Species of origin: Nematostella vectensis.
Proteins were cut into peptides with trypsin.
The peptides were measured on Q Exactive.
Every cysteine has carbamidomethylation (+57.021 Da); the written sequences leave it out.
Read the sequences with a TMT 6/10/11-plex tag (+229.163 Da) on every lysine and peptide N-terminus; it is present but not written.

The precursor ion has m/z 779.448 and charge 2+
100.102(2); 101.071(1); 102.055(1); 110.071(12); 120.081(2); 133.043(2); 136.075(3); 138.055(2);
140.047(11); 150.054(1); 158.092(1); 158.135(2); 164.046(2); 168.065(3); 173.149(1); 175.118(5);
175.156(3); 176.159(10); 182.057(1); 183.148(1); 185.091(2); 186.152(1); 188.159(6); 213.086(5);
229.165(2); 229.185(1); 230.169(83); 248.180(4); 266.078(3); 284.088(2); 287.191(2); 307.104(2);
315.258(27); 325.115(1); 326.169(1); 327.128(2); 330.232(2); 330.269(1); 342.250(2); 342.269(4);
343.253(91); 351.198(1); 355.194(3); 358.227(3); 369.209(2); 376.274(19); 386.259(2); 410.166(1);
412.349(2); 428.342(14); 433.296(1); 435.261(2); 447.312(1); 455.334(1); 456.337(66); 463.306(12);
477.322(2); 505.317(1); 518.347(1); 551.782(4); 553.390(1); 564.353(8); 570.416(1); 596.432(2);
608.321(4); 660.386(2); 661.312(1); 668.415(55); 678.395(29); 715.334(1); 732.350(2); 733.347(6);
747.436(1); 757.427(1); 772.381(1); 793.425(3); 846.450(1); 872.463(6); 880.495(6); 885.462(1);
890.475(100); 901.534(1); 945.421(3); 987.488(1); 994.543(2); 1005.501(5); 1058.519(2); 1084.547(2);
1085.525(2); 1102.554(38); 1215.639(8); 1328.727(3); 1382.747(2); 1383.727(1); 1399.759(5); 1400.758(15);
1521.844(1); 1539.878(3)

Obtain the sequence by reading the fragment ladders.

Precursor record: m/z 779.448 | charge 2+ | neutral mass 1556.881 Da.

From the C-terminus, the y series, with water plus one proton (19.018) as its origin:
y1 376.274: +357.256 = K(+229.16)
y2 463.306: +87.032 = S
y3 564.353: +101.047 = T
y4 678.395: +114.042 = N
y5 793.425: +115.030 = D
y6 890.475: +97.050 = P
y7 1005.501: +115.026 = D
y8 1102.554: +97.053 = P
y9 1215.639: +113.085 = L/I
Step from the final y ion to the whole peptide (MH+): 342.25 = L/I with the terminal +229.16

b series, reading in from the N-terminus, initial value a proton (1.007):
b1 343.253: +342.246 = L/I with the terminal +229.16
b2 456.337: +113.084 = L/I
b3 553.390: +97.053 = P
b4 668.415: +115.025 = D
b6 880.495: +212.080 = a gap that fits D + P (order open)
b7 994.543: +114.048 = N
Last b -> MH+ - H2O (whole peptide): 545.34 = an unresolved gap

LLPDPDNTSK is the matched peptide, and its calculated mass is 1556.882 Da. The masses do not tell L from I, so that choice is not read from the ladders.

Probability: 99%
Peaks accounted for: 185.091 int. PD-CO; 213.086 int. PD; 230.169 cleaved tag; 315.258 a1+; 326.169 int. LPD; 327.128 int. PDN; 343.253 b1+; 376.274 y1+; 428.342 a2+; 456.337 b2+; 463.306 y2+; 551.782 y8++; 553.390 b3+; 564.353 y3+; 608.321 y9++; 660.386 y4-H2O+; 668.415 b4+; 678.395 y4+; 793.425 y5+; 872.463 y6-H2O+; 880.495 b6+; 890.475 y6+; 987.488 y7-H2O+; 994.543 b7+; 1005.501 y7+; 1084.547 y8-H2O+; 1085.525 y8-NH3+; 1102.554 y8+; 1215.639 y9+